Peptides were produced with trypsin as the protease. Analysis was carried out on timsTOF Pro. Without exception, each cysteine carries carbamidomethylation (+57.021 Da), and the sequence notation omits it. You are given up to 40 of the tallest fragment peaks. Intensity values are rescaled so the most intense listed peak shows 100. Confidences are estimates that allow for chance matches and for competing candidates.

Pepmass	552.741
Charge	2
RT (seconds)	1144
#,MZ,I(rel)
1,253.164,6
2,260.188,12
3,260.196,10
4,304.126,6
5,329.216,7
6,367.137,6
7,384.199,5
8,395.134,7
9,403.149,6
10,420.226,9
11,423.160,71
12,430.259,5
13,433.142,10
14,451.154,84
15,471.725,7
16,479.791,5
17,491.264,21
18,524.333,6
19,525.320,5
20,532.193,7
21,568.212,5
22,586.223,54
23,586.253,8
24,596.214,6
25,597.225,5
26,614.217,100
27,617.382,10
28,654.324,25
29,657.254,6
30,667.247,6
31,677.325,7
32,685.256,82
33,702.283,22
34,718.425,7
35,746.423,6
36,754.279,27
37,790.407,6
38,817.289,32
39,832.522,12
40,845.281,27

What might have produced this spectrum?
(-17.03)-QSDHYACIK
Estimated probability: 99%

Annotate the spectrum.
y2 (260.196), y3 (420.226), y4 (491.264), y5 (654.324), b4 (451.154), b5 (614.217), b6 (685.256), b7 (845.281), b4-18 (433.142), b5-18 (596.214), b6-18 (667.247), a4 (423.160), a5 (586.223), a7 (817.289), internal YAC (395.134), internal HYAC (532.193)

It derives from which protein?
Metalloproteinase inhibitor 2 (LOC113070568, A0A6P6MTV1, Carassius auratus), residues 187 to 195 (shared; other genes: 7).

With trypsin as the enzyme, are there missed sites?
Missed cleavages: none.

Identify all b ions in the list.
b4, b5, b6 and b7.

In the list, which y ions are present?
y2, y3, y4 and y5.